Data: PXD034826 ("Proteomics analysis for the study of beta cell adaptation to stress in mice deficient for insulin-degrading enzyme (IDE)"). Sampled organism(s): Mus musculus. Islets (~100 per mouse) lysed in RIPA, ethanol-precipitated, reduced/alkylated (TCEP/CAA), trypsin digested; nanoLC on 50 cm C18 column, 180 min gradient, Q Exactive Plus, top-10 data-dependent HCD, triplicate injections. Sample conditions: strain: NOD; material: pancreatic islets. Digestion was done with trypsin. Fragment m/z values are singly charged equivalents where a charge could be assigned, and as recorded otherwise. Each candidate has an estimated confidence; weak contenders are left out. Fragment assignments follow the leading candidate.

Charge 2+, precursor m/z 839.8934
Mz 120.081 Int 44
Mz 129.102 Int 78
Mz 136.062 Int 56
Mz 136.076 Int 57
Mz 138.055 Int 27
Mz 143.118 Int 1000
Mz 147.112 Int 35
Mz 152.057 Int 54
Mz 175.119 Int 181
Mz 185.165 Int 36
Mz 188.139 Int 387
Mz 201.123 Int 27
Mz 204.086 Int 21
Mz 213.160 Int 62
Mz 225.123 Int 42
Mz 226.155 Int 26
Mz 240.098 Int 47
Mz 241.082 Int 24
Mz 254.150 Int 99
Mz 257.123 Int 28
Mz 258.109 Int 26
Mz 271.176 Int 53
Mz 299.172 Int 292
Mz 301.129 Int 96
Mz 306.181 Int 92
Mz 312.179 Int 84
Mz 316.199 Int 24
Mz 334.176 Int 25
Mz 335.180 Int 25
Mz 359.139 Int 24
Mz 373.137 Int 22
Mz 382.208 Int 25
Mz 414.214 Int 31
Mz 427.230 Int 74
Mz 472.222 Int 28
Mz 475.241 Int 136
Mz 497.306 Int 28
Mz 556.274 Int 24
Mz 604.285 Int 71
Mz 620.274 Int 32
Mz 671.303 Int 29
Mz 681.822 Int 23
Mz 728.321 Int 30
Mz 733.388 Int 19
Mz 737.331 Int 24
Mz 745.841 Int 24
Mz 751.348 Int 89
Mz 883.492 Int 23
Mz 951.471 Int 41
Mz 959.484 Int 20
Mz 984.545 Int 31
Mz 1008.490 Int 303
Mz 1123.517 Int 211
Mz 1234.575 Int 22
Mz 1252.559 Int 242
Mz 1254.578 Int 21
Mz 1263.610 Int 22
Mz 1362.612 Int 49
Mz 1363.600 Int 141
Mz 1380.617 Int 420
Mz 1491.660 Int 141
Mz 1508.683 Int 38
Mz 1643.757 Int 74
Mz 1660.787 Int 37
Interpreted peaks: y1 +R = 175.119; y2 +H = 312.179; y3 +Y = 475.241; y4 +E = 604.285; y5 +F = 751.348; y7 +IS = 951.471; y8 +G = 1008.490; y9 +D = 1123.517; y10 +E = 1252.559; y11 +Q = 1380.617; y12 +Q = 1508.683; b2 +(+57.02)-LQ = 299.172; b3 +Q = 427.230; b4 +E = 556.274; b5 +D = 671.303; b6 +G = 728.321; y11-H2O = 1362.612; y11-NH3 = 1363.600; y12-NH3 = 1491.660; y12-H2O++ = 745.841; a1 = 143.118; a2 = 271.176; IS internal = 201.123; QE-H2O internal = 240.098; QQ internal = 257.123; QE internal = 258.109; YH internal = 301.129; QED internal = 373.137; F immonium = 120.081; Y immonium = 136.076
Peptide candidates:
#1 (+57.02)-LQQEDGISFEYHR	80%
#2 another sequence or form	20%